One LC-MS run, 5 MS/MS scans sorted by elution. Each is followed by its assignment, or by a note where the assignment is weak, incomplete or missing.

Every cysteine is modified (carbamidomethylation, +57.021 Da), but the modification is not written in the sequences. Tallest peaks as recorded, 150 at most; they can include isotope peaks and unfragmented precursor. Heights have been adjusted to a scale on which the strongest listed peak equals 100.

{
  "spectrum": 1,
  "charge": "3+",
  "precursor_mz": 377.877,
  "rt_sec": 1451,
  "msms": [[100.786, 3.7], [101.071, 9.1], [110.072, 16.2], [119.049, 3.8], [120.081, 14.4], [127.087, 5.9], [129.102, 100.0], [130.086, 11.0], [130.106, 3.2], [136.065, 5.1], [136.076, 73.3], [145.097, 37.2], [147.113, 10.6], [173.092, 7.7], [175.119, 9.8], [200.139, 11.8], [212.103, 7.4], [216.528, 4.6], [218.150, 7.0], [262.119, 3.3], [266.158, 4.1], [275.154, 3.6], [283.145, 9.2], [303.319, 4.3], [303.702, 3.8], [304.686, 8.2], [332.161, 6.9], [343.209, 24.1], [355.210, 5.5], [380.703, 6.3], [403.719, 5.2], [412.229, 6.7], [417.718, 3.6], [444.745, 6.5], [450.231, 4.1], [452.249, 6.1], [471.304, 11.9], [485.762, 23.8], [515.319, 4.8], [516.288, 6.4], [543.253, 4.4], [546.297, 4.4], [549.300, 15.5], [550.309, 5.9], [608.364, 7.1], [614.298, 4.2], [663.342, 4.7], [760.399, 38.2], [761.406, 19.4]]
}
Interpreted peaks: 147.113 y1; 218.150 y2; 145.097 y3++; 452.249 y4; 549.300 y5; 275.154 y5++; 663.342 y6; 760.399 y7; 380.703 y7++; 444.745 y8++; 173.092 b2; 129.102 y1-H2O; 130.086 y1-NH3; 200.139 y2-H2O; 332.161 int PYA; 543.253 int PNPYA; 136.076 immonium Y; 130.106 y1-H2O isotope; 761.406 y7 isotope
Best match: TAAKPNPYAAK (0.99)
Order not fixed by the main ion series: T1-A2

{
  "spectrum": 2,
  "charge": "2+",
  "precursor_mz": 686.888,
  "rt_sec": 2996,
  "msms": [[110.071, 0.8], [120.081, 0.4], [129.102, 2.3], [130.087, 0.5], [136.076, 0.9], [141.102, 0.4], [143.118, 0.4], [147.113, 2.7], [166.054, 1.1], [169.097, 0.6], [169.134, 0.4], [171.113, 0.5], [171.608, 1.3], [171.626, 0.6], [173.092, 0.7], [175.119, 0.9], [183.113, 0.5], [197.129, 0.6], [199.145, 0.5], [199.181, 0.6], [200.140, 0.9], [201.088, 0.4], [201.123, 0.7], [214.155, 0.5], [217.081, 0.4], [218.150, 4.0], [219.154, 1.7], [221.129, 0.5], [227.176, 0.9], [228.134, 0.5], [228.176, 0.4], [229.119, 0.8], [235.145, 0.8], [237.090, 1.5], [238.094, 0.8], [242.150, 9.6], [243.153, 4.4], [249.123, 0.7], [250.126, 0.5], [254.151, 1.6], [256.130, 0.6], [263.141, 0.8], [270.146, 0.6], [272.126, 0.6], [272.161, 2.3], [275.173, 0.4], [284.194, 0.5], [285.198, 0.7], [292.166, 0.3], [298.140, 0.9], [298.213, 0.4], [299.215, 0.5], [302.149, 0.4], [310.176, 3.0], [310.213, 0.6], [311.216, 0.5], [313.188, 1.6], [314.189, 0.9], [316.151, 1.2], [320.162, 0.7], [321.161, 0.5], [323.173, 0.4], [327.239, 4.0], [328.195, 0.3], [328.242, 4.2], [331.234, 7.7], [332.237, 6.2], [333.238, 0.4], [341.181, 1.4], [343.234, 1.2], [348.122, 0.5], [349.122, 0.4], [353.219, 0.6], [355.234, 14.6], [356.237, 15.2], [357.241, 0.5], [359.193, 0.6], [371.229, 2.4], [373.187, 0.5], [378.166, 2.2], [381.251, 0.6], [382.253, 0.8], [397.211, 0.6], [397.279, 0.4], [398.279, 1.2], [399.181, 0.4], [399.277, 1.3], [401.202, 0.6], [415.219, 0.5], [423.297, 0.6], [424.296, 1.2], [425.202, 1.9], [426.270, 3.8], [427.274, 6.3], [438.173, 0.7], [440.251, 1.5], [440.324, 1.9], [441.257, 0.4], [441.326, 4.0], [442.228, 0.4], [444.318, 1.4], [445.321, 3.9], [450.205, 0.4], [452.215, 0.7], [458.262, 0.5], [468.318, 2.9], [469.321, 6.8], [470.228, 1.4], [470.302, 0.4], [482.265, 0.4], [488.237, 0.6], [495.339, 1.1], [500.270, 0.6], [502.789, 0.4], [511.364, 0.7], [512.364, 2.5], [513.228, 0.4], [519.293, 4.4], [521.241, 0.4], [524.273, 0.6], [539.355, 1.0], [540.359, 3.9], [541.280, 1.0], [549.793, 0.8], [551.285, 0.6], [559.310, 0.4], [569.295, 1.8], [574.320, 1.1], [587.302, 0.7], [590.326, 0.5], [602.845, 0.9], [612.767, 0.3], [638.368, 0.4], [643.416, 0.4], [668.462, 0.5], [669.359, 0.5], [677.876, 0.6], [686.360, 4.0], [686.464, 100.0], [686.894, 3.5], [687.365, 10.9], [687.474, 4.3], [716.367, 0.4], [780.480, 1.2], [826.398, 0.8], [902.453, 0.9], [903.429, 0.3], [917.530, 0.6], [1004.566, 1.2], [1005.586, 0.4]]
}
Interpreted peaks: 175.119 y1; 643.416 y5; 780.480 y6; 917.530 y7; 1004.566 y8; 502.789 y8++; 602.845 y10++; 638.368 y11++; 169.097 b2; 256.130 b3; 141.102 a2; 228.134 a3; 686.894 precursor++; 110.071 immonium H
Best match: PASLSHHEILLR (0.35)

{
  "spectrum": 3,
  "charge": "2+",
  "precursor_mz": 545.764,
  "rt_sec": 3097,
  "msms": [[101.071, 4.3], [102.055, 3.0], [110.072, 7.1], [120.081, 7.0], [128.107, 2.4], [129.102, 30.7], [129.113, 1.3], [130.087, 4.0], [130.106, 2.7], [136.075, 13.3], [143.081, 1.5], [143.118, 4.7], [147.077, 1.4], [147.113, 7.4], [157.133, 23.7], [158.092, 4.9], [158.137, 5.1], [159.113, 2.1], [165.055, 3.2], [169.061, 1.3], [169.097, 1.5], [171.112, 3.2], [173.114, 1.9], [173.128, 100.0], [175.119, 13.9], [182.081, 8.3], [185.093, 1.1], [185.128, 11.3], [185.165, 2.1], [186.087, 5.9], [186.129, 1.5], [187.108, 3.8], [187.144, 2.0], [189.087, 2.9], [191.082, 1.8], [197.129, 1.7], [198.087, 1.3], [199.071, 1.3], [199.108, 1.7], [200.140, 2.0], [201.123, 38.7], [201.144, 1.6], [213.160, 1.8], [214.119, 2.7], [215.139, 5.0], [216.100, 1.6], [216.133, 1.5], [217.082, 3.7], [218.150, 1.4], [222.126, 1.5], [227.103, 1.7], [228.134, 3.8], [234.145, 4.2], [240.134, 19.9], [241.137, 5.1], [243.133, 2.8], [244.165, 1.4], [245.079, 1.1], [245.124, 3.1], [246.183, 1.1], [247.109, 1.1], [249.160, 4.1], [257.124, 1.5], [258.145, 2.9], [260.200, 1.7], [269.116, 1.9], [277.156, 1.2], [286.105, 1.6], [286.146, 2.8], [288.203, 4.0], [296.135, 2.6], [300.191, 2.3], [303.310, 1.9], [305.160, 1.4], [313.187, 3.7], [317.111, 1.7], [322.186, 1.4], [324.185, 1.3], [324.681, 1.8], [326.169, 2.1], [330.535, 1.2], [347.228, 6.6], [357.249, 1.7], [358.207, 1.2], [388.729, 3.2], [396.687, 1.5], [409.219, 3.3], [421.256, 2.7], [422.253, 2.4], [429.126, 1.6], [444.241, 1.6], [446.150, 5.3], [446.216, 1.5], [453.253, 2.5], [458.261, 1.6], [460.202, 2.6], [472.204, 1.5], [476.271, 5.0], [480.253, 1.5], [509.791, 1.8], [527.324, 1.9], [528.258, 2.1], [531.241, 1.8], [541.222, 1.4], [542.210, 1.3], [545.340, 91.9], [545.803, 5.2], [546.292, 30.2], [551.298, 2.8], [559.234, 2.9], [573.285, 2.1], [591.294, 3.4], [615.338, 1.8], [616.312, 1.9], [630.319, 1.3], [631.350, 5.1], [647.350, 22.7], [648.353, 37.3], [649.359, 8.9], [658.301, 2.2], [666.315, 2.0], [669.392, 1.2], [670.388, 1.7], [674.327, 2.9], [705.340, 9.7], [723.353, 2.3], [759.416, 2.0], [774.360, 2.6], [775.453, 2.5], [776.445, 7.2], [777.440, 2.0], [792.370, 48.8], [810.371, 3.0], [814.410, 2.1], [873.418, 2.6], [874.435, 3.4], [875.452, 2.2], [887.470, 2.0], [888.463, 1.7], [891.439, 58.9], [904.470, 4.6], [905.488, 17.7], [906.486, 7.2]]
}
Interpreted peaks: 182.081 y1; 296.135 b3; 409.219 b4; 480.253 b5; 551.298 b6; 666.315 b7; 810.371 b9; 705.340 b8-H2O; 792.370 b9-H2O; 396.687 b9-H2O++; 891.439 b10-H2O; 446.216 b10-H2O++; 322.186 int HIA; 110.072 immonium H; 136.075 immonium Y
Best match: TGHIAADGSVY (0.99)
Order not fixed by the main ion series: T1-H3, G8-S9

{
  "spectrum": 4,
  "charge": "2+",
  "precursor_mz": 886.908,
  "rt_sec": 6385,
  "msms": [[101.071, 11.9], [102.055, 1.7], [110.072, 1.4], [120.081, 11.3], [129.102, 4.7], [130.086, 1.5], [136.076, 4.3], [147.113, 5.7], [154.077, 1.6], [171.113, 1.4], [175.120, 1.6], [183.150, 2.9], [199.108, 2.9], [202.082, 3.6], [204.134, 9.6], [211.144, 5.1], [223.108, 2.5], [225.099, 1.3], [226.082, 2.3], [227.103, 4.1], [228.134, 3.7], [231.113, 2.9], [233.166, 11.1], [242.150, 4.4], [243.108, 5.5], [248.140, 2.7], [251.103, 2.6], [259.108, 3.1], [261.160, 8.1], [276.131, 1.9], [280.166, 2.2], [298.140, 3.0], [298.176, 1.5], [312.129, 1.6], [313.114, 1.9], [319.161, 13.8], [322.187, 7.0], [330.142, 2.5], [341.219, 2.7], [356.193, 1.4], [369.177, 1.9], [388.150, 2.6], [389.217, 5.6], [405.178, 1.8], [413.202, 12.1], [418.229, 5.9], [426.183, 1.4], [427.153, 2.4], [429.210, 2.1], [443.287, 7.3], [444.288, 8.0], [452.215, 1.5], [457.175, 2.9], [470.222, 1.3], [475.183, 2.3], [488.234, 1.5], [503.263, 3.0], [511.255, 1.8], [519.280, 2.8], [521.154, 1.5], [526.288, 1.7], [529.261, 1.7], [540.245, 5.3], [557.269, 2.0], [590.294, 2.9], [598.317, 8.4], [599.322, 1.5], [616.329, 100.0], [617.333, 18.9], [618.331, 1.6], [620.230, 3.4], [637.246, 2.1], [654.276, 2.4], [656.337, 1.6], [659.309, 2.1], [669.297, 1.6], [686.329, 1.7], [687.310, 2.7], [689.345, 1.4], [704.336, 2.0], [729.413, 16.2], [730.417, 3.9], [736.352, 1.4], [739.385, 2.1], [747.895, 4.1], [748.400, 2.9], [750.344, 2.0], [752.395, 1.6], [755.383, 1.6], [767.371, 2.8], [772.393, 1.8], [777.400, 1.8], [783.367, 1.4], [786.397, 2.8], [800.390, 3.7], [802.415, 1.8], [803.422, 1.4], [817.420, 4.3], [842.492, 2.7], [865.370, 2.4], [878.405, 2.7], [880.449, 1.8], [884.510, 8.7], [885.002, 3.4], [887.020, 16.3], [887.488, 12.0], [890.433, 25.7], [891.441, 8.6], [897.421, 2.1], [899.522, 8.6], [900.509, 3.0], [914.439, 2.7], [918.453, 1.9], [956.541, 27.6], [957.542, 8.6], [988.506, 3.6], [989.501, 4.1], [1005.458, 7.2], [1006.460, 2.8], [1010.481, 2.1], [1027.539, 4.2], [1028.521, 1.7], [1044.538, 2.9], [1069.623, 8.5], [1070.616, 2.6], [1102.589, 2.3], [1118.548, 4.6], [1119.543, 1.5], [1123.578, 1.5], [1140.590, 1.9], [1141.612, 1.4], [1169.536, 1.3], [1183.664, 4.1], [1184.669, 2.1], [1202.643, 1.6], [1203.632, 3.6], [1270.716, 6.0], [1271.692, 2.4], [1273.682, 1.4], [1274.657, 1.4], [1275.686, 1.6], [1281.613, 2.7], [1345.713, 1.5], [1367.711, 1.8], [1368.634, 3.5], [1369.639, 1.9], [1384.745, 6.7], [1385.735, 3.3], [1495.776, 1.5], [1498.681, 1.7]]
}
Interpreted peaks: 175.120 y1; 322.187 y2; 890.433 y7; 1005.458 y8; 1118.548 y9; 1281.613 y10; 1368.634 y11; 276.131 b2; 405.178 b3; 259.108 b2-NH3; 388.150 b3-NH3; 475.183 b4-NH3; 750.344 b6-H2O; 865.370 b7-H2O; 101.071 a1; 248.140 a2; 878.405 precursor-NH3++; 102.055 immonium E; 120.081 immonium F; 136.076 immonium Y; 891.441 y7 isotope; 1006.460 y8 isotope; 1119.543 y9 isotope; 1369.639 y11 isotope
Best match: QFESYIDPEINDFR (0.95)
Order not fixed by the main ion series: Q1-F2, P8-D12

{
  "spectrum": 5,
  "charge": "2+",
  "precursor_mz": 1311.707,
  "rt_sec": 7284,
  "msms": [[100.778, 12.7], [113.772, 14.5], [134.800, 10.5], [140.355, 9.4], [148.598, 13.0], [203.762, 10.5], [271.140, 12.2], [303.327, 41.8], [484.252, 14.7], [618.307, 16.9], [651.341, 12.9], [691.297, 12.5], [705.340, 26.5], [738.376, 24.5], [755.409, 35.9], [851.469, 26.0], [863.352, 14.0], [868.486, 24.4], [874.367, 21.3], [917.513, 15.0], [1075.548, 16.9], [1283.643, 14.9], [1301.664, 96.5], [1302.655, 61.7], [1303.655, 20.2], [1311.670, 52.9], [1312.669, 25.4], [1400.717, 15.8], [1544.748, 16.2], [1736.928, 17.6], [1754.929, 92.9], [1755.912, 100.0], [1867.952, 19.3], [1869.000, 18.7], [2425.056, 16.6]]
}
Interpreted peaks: 618.307 y5; 705.340 y6; 1075.548 y10; 1301.664 y12; 1400.717 y13; 1544.748 y15; 1754.929 y17; 755.409 b8; 868.486 b9; 1283.643 y12-H2O; 1736.928 y17-H2O; 738.376 b8-NH3; 851.469 b9-NH3; 271.140 int NVG
Best match: ASLNVGNVLPLGSVPEGTIVSNVEEK (0.90)
Order not fixed by the main ion series: A1-V8, P10-L11, G12-S13, P15-E16, G17-V20, N22-K26

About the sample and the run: Cleavage enzyme: trypsin. The fragmentation method was HCD.